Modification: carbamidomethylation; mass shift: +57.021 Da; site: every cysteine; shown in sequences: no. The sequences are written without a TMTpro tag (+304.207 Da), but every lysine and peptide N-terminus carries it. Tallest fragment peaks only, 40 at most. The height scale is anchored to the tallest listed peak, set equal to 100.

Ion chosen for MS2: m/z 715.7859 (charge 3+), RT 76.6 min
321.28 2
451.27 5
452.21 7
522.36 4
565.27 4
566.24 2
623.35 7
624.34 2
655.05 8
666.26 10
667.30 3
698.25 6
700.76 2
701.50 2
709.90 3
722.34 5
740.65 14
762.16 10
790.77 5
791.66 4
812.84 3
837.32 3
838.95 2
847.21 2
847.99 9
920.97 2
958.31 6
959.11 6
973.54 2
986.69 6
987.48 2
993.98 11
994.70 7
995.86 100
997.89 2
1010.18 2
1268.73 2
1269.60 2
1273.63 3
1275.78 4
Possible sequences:
- FLTPLKDVTAK (confidence 0.99)
Mods: only the fixed ones | Precursor error: -1.5 ppm | Explained intensity: 35% | Bonds covered: 8 of 10 | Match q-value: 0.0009 | Taxon: Homo sapiens | Neutral mass: 2144.336 Da | Residues the ladder does not order: P4-K6
Fragment matches:
| m/z | ion |
|---|---|
| 451.27 | y1 +K |
| 522.36 | y2 +A |
| 623.35 | y3 +T |
| 722.34 | y4 +V |
| 837.32 | y5 +D |
| 740.65 | y8^2 +PLK |
| 790.77 | y9^2 +T |
| 452.21 | b1 +F |
| 565.27 | b2 +L |
| 666.26 | b3 +T |
| 655.05 | b6^2 +PLK |
| 762.16 | b8^2 +DV |
| 847.99 | b10^2 or y10^2 |
| 709.90 | precursor-18^3 |
| 624.34 | y3 iso1 |
| 667.30 | b3 iso1 |

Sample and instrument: This sample is of Homo sapiens origin. Digestion enzyme: trypsin. Which instrument and fragmentation? Orbitrap Fusion Lumos and CID. Fragment masses are of low resolution, good to about 0.5 m/z.